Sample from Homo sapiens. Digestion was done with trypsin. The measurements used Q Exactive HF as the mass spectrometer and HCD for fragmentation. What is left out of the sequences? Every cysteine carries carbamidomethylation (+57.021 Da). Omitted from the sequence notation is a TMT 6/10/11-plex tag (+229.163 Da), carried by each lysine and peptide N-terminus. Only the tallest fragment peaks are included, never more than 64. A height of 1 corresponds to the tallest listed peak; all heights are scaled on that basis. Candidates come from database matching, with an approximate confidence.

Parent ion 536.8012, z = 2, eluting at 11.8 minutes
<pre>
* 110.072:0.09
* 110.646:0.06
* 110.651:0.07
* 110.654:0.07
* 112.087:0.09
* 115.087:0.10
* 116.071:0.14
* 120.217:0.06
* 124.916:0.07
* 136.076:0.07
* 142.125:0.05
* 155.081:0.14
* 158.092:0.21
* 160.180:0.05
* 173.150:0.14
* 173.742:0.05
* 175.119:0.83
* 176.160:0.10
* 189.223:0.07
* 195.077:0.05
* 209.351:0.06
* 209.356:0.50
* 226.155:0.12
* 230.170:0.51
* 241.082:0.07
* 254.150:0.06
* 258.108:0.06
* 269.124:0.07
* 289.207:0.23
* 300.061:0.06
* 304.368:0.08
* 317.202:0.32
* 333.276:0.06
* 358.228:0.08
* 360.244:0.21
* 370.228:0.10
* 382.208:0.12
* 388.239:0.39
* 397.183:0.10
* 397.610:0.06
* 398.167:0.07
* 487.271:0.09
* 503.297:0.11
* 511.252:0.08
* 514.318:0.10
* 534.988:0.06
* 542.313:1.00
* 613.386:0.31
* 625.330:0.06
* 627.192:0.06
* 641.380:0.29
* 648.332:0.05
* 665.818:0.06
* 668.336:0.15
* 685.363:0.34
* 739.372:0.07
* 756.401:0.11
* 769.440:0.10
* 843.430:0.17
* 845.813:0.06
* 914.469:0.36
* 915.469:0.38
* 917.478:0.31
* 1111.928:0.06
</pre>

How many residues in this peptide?
Residue count: 8.

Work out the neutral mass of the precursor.
1071.588 Da, which is the difference m/z − 1.00728 multiplied by 2.

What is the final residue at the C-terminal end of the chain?
R, arginine.

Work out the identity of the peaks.
175.12 y1, 685.36 y6, 756.40 y7, 317.20 b1, 388.24 b2, 542.31 b4, 641.38 b5, 769.44 b6, 158.09 y1-NH3, 668.34 y6-NH3, 739.37 y7-NH3, 370.23 b2-H2O, 289.21 a1, 360.24 a2, 514.32 a4, 613.39 a5, 155.08 internal-PG, 254.15 internal-PGV, 258.11 internal-QE, 382.21 internal-PGVQ, 511.25 internal-PGVQE, 112.09 imm R-NH3, 230.17 cleaved tag

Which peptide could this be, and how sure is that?
SAPGVQER, probability 0.98

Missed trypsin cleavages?
None present.

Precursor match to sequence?
m/z (calc) = 536.8011; error = +0.3 ppm.

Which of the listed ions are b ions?
b1, b2, b4, b5 and b6.